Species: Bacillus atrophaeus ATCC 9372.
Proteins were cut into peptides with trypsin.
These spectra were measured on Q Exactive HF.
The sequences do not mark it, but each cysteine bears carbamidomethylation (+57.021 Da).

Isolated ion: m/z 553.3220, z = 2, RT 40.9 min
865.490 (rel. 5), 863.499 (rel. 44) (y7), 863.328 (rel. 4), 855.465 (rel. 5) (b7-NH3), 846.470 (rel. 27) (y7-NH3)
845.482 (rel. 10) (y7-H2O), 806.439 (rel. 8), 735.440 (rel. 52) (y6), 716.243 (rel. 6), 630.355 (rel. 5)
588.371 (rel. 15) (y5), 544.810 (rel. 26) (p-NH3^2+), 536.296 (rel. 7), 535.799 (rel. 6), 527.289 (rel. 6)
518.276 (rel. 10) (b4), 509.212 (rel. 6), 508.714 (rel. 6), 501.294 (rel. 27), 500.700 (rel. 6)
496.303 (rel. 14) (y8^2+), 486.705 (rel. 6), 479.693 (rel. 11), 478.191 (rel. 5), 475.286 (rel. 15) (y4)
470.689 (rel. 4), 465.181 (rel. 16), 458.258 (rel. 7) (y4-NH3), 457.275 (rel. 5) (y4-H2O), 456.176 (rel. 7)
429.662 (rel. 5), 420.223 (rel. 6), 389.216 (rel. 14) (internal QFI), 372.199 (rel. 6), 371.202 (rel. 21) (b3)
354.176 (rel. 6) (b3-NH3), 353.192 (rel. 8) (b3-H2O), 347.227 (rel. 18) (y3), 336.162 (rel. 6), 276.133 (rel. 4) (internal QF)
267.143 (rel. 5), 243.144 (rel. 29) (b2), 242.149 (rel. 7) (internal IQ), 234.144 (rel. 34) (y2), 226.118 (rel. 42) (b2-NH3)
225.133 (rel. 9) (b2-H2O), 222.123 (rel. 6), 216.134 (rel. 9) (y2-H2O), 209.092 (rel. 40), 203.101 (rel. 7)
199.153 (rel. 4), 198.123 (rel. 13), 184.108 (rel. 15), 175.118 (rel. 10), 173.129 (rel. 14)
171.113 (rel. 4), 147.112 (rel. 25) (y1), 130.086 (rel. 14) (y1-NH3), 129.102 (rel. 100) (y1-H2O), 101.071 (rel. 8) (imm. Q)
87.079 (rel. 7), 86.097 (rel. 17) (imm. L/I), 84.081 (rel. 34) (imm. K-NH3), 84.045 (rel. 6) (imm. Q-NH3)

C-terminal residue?
K (lysine).

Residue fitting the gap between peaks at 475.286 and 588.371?
The step is 113.085; leucine or isoleucine (L/I) has residue mass 113.084 and matches it.

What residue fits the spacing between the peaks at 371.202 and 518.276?
Observed difference: 147.074. Matching residue: phenylalanine (F). Residue mass: 147.068.

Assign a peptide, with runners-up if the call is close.
NKQFIQLSK
Est. probability: 99%
Also possible: nothing close

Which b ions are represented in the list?
b2, b3 and b4.

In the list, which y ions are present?
y1, y2, y3, y4, y5, y6, y7 and y8.

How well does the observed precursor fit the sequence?
Since the calculated m/z is 553.3218, the error works out to +0.3 ppm.

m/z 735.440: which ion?
The signal at m/z 735.440 is annotated y6: the last 6 residues (FIQLSK), charge 1+.